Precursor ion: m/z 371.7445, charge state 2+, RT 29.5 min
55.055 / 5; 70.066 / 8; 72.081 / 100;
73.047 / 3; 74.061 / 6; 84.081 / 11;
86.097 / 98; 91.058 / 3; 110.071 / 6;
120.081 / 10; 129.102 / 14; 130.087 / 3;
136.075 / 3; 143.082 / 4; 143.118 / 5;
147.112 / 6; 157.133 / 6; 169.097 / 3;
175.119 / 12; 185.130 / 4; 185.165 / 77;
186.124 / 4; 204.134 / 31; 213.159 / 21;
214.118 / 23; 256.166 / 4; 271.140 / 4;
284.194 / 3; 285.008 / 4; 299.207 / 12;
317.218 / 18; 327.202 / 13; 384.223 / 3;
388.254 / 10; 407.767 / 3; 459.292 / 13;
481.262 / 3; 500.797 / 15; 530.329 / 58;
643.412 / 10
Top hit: VLAAAIGK
Chance of being right: 0.99
Elemental formula: C34H63N9O9
Monoisotopic mass: 741.4749 Da
Precursor error: -0.6 ppm
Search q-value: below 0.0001
Source protein: Electron transfer flavoprotein subunit beta (RAM_08400, A0A9R0U750)
Position in protein: 102-109
Organism: Amycolatopsis mediterranei
Order not shown by the fragments: none
Matched peaks: 147.112 is y1 | 204.134 is y2 | 317.218 is y3 | 388.254 is y4 | 459.292 is y5 | 530.329 is y6 | 643.412 is y7 | 213.159 is b2 | 284.194 is b3 | 129.102 is y1-H2O | 130.087 is y1-NH3 | 186.124 is y2-H2O | 299.207 is y3-H2O | 185.165 is a2 | 143.082 is AA internal | 157.133 is LA-CO internal | 185.130 is LA internal | 214.118 is AAA internal | 256.166 is LAA internal | 327.202 is LAAA internal | 72.081 is immonium V | 84.081 is immonium K-NH3 | 86.097 is immonium L/I

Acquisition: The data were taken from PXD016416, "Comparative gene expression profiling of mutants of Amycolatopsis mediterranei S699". The origin of the sample is Amycolatopsis mediterranei S699. Sample details: material: cells. Protease: trypsin. Instrument used: Q Exactive.